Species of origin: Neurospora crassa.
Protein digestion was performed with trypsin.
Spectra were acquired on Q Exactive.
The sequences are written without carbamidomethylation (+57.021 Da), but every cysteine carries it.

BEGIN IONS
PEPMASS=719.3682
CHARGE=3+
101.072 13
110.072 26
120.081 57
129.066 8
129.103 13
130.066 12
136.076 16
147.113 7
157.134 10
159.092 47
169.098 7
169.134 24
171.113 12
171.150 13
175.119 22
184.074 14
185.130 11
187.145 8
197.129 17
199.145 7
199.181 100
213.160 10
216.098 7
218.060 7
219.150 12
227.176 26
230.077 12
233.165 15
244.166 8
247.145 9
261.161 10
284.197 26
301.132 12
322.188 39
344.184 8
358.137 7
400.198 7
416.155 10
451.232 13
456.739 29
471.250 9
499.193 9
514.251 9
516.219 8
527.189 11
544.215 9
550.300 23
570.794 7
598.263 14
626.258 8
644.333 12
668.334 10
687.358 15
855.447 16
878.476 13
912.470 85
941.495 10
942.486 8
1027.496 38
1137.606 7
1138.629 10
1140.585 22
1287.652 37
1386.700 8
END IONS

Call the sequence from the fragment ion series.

Charge 3+ and m/z 719.3682 put the neutral mass of the precursor at 2155.083 Da.

y series, reading in from the C-terminus, initial value water plus a proton (19.018):
y1 175.119: +156.101 = R
y2 322.188: +147.069 = F
y3 451.232: +129.044 = E
y4 550.300: +99.068 = V
y5 687.358: +137.058 = H
y7 855.447: +168.089 = a gap consistent with A + P
y8 912.470: +57.023 = G
y9 1027.496: +115.026 = D
y10 1140.585: +113.089 = L/I
y11 1287.652: +147.067 = F
From the end of the y ladder to the whole peptide (MH+): 868.44 = unidentified residues

b series, N-terminal end first, starting from the mass of a proton (1.007):
b2 227.176: +226.169 = a gap consistent with L/I + L/I
b3 284.197: +57.021 = G

From b 284.197, y 1287.652 and the neutral mass: 585.25 = unidentified residues

Result: [gap 226.169]G[gap 585.25]FLDG[gap 168.089]HVEFR, incomplete where a mass is shown. L = Leu or Ile.

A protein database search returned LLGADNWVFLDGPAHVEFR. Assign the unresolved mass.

LL weighs 226.168, for the gap of 226.169.
ADNWV weighs 585.255, for the gap of 585.25.
PA weighs 168.090, for the gap of 168.089.
The peptide's calculated mass is 2155.085 Da.

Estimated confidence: very high
Explained peaks: 101.072 = internal GA-CO; 110.072 = H immonium; 120.081 = F immonium; 129.066 = internal GA; 159.092 = W immonium; 169.098 = internal PA; 171.113 = internal LG; 175.119 = y1; 199.181 = a2; 219.150 = internal VF-CO; 227.176 = b2; 230.077 = internal DN; 233.165 = internal FL-CO; 247.145 = internal VF; 261.161 = internal FL; 284.197 = b3; 301.132 = internal NW; 322.188 = y2; 344.184 = y5++; 358.137 = internal GADN; 400.198 = internal NWV; 416.155 = internal DNW; 451.232 = y3; 456.739 = y8++; 514.251 = y9++; 550.300 = y4; 570.794 = y10++; 644.333 = y11++; 687.358 = y5; 855.447 = y7; 912.470 = y8; 1027.496 = y9; 1140.585 = y10; 1287.652 = y11